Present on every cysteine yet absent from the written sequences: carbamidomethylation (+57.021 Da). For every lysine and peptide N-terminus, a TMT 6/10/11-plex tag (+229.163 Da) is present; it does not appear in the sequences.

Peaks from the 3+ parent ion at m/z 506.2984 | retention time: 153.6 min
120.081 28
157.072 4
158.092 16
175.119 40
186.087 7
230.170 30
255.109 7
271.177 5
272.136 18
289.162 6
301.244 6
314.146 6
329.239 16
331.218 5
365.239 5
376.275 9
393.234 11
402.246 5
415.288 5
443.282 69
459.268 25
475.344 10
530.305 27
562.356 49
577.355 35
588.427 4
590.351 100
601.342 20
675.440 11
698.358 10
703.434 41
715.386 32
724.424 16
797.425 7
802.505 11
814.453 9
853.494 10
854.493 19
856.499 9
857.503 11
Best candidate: VNFLVNAAGINR, secure
Molecular formula: C65[13C]4H114N19[15N]O18; Calculated monoisotopic mass: 1515.8725 Da; Explained intensity: 79%; Protein match: 3-oxoacyl-[acyl-carrier-protein] reductase (CBR4, Q8N4T8); Residues: 77-88; Residues whose order the peaks leave open: none
Assignments: Imm-F = 120.081, y1-NH3 = 158.092, y1 = 175.119, NA internal = 186.087, cleaved tag = 230.170, y2-NH3 = 272.136, y2 = 289.162, a1 = 301.244, NAAG internal = 314.146, b1 = 329.239, y3 = 402.246, a2 = 415.288, b2 = 443.282, y4 = 459.268, y5 = 530.305, a3 = 562.356, b3 = 590.351, y6 = 601.342, a4 = 675.440, y7-NH3 = 698.358, b4 = 703.434, y7 = 715.386, y8-NH3 = 797.425, b5 = 802.505, y8 = 814.453

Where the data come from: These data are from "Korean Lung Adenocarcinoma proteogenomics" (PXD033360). This sample is of Homo sapiens origin. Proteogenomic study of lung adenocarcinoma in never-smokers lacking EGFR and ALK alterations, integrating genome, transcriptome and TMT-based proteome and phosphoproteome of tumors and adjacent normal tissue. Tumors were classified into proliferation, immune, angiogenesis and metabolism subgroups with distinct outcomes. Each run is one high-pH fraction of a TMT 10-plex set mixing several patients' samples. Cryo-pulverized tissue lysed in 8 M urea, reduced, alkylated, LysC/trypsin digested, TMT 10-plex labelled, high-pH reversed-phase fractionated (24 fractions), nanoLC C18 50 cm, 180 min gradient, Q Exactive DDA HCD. Sample details: material: lung tissue; clinical group: never-smoker lung adenocarcinoma without EGFR or ALK alteration; extract: tryptic peptides, high-pH reversed-phase fraction, global proteome; fraction: 3. Enzyme: trypsin. Instrument and fragmentation method: Q Exactive, HCD.